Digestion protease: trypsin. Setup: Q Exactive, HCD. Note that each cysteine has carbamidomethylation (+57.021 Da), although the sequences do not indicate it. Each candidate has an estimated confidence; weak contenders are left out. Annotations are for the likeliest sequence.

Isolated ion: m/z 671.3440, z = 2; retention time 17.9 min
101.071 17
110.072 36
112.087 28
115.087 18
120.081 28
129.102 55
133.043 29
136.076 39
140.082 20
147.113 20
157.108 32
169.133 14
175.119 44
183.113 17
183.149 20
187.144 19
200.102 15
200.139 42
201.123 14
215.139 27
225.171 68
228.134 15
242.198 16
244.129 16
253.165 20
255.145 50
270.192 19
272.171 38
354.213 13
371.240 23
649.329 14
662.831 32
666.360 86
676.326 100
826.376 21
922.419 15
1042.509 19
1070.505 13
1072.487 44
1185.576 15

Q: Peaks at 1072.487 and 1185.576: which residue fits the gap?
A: Observed 113.089, residue mass 113.084, matched to leucine or isoleucine (L/I).

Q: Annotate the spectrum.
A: 175.119 y1, 272.171 y2, 676.326 y5, 1072.487 y9, 1185.576 y10, 270.192 b2, 666.360 b6, 826.376 b7, 1070.505 b9, 157.108 y1-H2O, 255.145 y2-NH3, 253.165 b2-NH3, 649.329 b6-NH3, 242.198 a2, 1042.509 a9, 662.831 parent-NH3^2, 112.087 imm(R-NH3), 120.081 imm(F), 133.043 imm(C(cam))

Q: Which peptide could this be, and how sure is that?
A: RLPSPDCPFPR - 99%